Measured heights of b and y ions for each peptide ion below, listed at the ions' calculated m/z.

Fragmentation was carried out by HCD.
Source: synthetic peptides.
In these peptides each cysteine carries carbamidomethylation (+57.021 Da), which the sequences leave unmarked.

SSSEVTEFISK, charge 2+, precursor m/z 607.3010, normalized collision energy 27
147.113, 5 "y1"
175.071, 31 "b2"
234.145, 23 "y2"
262.103, 4 "b3"
347.229, 9 "y3"
391.146, 19 "b4"
412.232, 4 "y7^2"
490.214, 9 "b5"
494.297, 15 "y4"
520.269, 10 "y9^2"
563.785, 2 "y10^2"
591.262, 2 "b6"
623.340, 18 "y5"
720.305, 1 "b7"
724.388, 100 "y6"
823.456, 72 "y7"
867.373, 2 "b8"
952.499, 28 "y8"
980.457, 1 "b9"
1039.531, 50 "y9"
1126.563, 2 "y10"

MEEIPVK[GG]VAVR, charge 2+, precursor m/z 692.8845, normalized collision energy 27
175.119, 2 "y1"
261.090, 15 "b2"
274.187, 2 "y2"
345.224, 3 "y3"
390.133, 48 "b3"
441.780, 19 "y7^2"
444.293, 3 "y4"
498.322, 4 "y8^2"
503.217, 10 "b4"
627.364, 1 "y10^2"
686.431, 3 "y5"
785.499, 2 "y6"
882.552, 100 "y7"
995.636, 7 "y8"
1124.679, 7 "y9"
1253.721, 1 "y10"

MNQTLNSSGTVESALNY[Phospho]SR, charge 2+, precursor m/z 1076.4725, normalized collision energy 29
175.119, 11 "y1"
246.091, 15 "b2"
262.151, 12 "y2"
374.149, 47 "b3"
475.197, 35 "b4"
588.281, 15 "b5"
619.224, 66 "y4"
702.324, 16 "b6"
732.308, 59 "y5"
803.345, 22 "y6"
890.377, 60 "y7"
1019.419, 53 "y8"
1118.488, 43 "y9"
1219.535, 19 "y10"
1276.557, 91 "y11"
1363.589, 73 "y12"
1450.621, 91 "y13"
1564.664, 100 "y14"
1677.748, 19 "y15"
1778.796, 18 "y16"

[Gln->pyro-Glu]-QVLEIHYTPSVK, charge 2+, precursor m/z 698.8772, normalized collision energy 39
147.113, 78 "y1"
211.108, 5 "b2"
246.181, 31 "y2"
324.192, 77 "b3"
333.213, 20 "y3"
352.192, 2 "b6^2"
416.222, 33 "y7^2"
430.266, 100 "y4"
453.234, 49 "b4"
472.764, 4 "y8^2"
484.248, 2 "b8^2"
531.314, 38 "y5"
566.318, 12 "b5"
593.827, 2 "y10^2"
694.377, 30 "y6"
703.377, 78 "b6"
831.436, 32 "y7"
866.441, 32 "b7"
944.520, 9 "y8"
967.488, 35 "b8"
1073.563, 4 "y9"
1151.573, 6 "b10"

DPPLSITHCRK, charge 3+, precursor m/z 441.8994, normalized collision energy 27
213.087, 8 "b2"
310.140, 1 "b3"
351.179, 1 "y5^2"
407.721, 1 "y6^2"
451.237, 12 "y7^2"
463.245, 2 "y3"
507.779, 11 "y8^2"
556.306, 100 "y9^2"
600.303, 3 "y4"
604.832, 2 "y10^2"
701.351, 5 "y5"
814.435, 2 "y6"
901.467, 8 "y7"
1014.551, 1 "y8"

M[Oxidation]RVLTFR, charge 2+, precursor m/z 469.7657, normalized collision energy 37
175.119, 100 "y1"
304.144, 3 "b2"
322.187, 38 "y2"
396.248, 41 "y6^2"
403.212, 5 "b3"
423.235, 51 "y3"
516.296, 8 "b4"
536.319, 84 "y4"
617.344, 12 "b5"
635.388, 100 "y5"
764.412, 3 "b6"

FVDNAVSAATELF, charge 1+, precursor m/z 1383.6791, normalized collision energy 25
247.144, 5 "b2"
362.171, 6 "b3"
476.214, 8 "b4"
547.251, 100 "b5"
646.320, 96 "b6"
733.352, 35 "b7"
738.367, 41 "y7"
804.389, 73 "b8"
837.435, 15 "y8"
875.426, 89 "b9"
976.473, 52 "b10"
1105.516, 79 "b11"
1218.600, 85 "b12"